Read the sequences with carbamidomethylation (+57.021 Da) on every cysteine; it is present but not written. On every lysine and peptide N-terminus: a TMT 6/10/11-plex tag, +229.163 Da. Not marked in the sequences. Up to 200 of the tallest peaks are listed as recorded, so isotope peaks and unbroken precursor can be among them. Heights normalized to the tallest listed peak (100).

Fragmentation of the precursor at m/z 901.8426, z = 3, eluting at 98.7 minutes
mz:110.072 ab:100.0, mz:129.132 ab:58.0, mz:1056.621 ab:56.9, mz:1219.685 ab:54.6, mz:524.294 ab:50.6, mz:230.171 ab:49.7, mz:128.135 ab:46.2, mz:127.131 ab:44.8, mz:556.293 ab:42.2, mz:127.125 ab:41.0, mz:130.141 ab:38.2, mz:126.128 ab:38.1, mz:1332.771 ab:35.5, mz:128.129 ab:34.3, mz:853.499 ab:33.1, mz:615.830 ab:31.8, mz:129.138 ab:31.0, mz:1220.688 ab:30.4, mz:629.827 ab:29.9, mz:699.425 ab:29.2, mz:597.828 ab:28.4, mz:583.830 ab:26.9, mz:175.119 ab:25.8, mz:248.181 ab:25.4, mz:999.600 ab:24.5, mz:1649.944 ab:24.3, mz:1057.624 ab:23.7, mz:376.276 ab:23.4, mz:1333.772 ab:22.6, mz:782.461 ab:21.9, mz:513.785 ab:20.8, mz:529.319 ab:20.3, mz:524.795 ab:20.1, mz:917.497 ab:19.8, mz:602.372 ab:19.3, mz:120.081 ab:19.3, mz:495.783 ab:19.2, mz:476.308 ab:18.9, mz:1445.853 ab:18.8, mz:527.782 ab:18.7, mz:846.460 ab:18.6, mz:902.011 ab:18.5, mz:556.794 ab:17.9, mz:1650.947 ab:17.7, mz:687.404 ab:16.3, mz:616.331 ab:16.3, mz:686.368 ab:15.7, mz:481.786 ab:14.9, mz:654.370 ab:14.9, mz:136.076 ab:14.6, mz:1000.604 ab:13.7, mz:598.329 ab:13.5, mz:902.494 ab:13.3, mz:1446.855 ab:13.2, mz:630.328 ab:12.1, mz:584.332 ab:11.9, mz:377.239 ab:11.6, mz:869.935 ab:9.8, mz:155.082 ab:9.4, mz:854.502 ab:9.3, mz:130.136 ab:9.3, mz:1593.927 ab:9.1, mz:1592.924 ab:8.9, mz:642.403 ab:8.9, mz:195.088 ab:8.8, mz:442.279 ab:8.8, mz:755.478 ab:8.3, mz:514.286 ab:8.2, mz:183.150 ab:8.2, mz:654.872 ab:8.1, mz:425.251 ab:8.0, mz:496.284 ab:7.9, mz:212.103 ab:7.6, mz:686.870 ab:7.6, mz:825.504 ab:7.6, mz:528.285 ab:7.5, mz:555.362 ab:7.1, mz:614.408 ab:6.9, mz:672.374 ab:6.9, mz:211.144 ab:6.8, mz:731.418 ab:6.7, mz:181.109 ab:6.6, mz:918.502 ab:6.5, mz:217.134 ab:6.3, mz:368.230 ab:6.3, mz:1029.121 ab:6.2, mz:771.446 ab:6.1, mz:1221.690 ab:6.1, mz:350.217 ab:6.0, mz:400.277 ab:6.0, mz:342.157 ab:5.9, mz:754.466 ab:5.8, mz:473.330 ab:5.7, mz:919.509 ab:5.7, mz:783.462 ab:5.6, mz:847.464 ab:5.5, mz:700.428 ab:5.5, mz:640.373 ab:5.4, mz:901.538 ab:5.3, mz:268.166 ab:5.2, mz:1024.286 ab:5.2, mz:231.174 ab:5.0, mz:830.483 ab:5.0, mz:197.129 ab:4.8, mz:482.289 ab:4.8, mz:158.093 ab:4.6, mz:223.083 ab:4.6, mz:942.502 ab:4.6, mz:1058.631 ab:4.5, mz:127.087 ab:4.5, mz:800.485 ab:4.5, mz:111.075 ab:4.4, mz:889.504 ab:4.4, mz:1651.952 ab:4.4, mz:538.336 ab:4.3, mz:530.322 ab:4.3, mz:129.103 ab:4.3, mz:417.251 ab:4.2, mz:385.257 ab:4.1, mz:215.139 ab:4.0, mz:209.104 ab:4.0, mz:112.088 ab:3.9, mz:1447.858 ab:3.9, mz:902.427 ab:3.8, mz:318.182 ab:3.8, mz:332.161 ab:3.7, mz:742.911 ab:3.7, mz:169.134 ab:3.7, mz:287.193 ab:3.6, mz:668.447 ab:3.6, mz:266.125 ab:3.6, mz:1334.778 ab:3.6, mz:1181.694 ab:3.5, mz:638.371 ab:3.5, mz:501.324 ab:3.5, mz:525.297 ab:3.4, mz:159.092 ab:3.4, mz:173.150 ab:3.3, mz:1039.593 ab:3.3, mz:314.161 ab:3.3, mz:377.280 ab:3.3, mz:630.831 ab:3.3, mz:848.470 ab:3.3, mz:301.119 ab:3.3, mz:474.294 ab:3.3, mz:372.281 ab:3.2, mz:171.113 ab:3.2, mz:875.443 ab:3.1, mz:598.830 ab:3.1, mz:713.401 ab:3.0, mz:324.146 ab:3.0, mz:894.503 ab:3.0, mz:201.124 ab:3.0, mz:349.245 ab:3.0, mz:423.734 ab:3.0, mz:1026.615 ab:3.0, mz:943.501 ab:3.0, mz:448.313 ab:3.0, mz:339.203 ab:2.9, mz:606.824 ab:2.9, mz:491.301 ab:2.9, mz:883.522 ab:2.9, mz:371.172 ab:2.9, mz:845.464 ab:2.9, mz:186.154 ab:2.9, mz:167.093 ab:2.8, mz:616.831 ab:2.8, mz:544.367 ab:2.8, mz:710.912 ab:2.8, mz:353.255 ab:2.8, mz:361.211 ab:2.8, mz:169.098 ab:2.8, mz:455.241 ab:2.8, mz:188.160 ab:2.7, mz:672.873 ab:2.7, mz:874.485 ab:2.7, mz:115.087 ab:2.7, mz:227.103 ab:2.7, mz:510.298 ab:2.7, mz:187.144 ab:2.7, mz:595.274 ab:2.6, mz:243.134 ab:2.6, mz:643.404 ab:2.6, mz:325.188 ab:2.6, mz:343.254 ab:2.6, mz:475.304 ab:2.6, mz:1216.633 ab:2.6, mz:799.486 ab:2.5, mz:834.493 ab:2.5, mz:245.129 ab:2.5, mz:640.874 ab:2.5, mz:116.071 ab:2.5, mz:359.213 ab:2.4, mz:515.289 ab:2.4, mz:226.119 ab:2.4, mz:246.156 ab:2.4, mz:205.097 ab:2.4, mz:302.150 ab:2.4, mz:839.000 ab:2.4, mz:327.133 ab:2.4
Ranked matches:
  GLEIGM(ox)AHGFLLYGPFSILGPLR	highly likely
Modifications: oxidation on M6 | Elemental formula: C125[13C]4H200N29[15N]O31S | Bonds covered: 20 of 22 | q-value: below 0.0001 | Protein: Photosystem I reaction center subunit XI (psaL, P95822) | Location: 47-69 | Taxon: Synechococcus elongatus | Observed mass: 2702.506 Da
Marked peaks:
m/z 175.119: y1
m/z 385.257: y3
m/z 442.279: y4
m/z 555.362: y5
m/z 668.447: y6
m/z 755.478: y7
m/z 999.600: y9
m/z 1056.621: y10
m/z 1219.685: y11
m/z 1332.771: y12
m/z 1445.853: y13
m/z 1592.924: y14
m/z 1649.944: y15
m/z 287.193: b1
m/z 400.277: b2
m/z 529.319: b3
m/z 642.403: b4
m/z 699.425: b5
m/z 846.460: b6
m/z 917.497: b7
m/z 527.782: b8++
m/z 556.293: b9++
m/z 629.827: b10++
m/z 686.368: b11++
m/z 742.911: b12++
m/z 158.093: y1-NH3
m/z 368.230: y3-NH3
m/z 425.251: y4-NH3
m/z 538.336: y5-NH3
m/z 491.301: y9-H2O++
m/z 1039.593: y10-NH3
m/z 782.461: b6-CH4SO
m/z 853.499: b7-CH4SO
m/z 372.281: a2
m/z 501.324: a3
m/z 614.408: a4
m/z 889.504: a7
m/z 127.087: int(GP-CO)
m/z 155.082: int(GP)
m/z 167.093: int(HG-CO)
m/z 171.113: int(IG)
m/z 181.109: int(AH-CO)
m/z 183.150: int(PL-CO)
m/z 195.088: int(HG)
m/z 201.124: int(SI)
m/z 205.097: int(GF)
m/z 209.104: int(AH)
m/z 211.144: int(PL)
m/z 215.139: int(LE-CO)
m/z 217.134: int(PF-CO)
m/z 243.134: int(LE)
m/z 245.129: int(PF)
m/z 266.125: int(AHG)
m/z 268.166: int(LGP)
m/z 302.150: int(GPF)
m/z 318.182: int(GFL)
m/z 332.161: int(PFS)
m/z 342.157: int(HGF)
m/z 455.241: int(HGFL)
m/z 110.072: H immonium
m/z 112.088: R-NH3 immonium
m/z 120.081: F immonium
m/z 136.076: Y immonium
m/z 230.171: whole tag
m/z 126.128: tag reporter
m/z 127.125: tag reporter
m/z 127.131: tag reporter
m/z 128.129: tag reporter
m/z 128.135: tag reporter
m/z 129.132: tag reporter
m/z 129.138: tag reporter
m/z 130.136: tag reporter
m/z 130.141: tag reporter
m/z 111.075: H immonium isotope
m/z 231.174: whole tag isotope
m/z 528.285: b8++ isotope
m/z 530.322: b3 isotope
m/z 556.794: b9++ isotope
m/z 630.328: b10++ isotope
m/z 630.831: b10++ 2nd isotope
m/z 643.404: b4 isotope
m/z 686.870: b11++ isotope
m/z 700.428: b5 isotope
m/z 783.462: b6-CH4SO isotope
m/z 847.464: b6 isotope
m/z 848.470: b6 2nd isotope
m/z 854.502: b7-CH4SO isotope
m/z 918.502: b7 isotope
m/z 919.509: b7 2nd isotope
m/z 1000.604: y9 isotope
m/z 1057.624: y10 isotope
m/z 1058.631: y10 2nd isotope
m/z 1220.688: y11 isotope
m/z 1221.690: y11 2nd isotope
m/z 1333.772: y12 isotope
m/z 1334.778: y12 2nd isotope
m/z 1446.855: y13 isotope
m/z 1447.858: y13 2nd isotope
m/z 1593.927: y14 isotope
m/z 1650.947: y15 isotope
m/z 1651.952: y15 2nd isotope

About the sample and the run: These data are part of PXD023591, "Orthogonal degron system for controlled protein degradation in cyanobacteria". The specimen is from Synechococcus elongatus PCC 7942 = FACHB-805. Recorded for this sample: strain: PCC 7942; method: TMT labelling, nanoLC-MS/MS Q Exactive HF-X, HCD DDA; mixed conditions: uninduced, 2 h induced, 4 h induced degron system (3 replicates each). The enzyme used for digestion was trypsin.